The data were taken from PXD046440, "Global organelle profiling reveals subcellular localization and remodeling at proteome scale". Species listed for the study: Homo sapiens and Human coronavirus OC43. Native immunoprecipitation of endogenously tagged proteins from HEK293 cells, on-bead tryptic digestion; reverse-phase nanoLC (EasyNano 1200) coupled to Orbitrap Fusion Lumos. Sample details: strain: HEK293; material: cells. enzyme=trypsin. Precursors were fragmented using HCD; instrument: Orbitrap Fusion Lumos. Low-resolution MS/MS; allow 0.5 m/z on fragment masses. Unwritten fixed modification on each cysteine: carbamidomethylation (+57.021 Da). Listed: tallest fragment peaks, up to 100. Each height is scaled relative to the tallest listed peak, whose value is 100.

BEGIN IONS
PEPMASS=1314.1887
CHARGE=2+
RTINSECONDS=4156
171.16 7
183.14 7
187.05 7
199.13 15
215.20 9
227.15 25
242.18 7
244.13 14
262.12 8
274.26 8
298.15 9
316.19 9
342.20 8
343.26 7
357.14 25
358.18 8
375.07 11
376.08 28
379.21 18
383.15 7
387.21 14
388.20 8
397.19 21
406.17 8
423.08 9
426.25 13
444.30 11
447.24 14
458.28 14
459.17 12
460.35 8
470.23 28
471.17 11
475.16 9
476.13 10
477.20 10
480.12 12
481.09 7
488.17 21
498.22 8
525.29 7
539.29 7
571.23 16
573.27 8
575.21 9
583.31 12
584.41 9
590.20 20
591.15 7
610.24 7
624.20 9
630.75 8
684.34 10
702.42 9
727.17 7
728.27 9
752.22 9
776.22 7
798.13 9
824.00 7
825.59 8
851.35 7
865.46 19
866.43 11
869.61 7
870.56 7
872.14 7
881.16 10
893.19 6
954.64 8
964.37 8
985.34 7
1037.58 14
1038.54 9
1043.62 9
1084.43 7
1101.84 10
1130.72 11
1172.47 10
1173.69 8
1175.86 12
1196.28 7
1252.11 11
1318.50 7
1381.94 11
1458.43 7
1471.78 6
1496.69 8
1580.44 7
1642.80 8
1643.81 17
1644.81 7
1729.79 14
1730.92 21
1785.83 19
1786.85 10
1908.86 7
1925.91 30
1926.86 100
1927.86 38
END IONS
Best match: IICTITPVSFDETLTALQFASTAK (high, 99%)
Mass error: +2.5 ppm
Explained intensity: 26%
Cleavages seen: 11 of 23
Protein match: Centromere-associated protein E (CENPE, Q02224)
Taxon: Homo sapiens
Measured neutral mass: 2626.363 Da
Order not shown by the fragments: I5-T6, P7-V8, F10-L14, T15-A16, L17-Q18, S21-K24
Labelled peaks:
406.17 → y4
477.20 → y5
624.20 → y6
865.46 → y8
1037.58 → y10
1642.80 → y15
1729.79 → y16
1925.91 → y18
227.15 → b2
387.21 → b3
488.17 → b4
702.42 → b6
1908.86 → y18-NH3
954.64 → y18-H2O 2+
470.23 → b4-H2O
583.31 → b5-H2O
684.34 → b6-H2O
199.13 → a2
573.27 → a5
870.56 → a8
471.17 → b4-H2O iso1
866.43 → y8 iso1
1038.54 → y10 iso1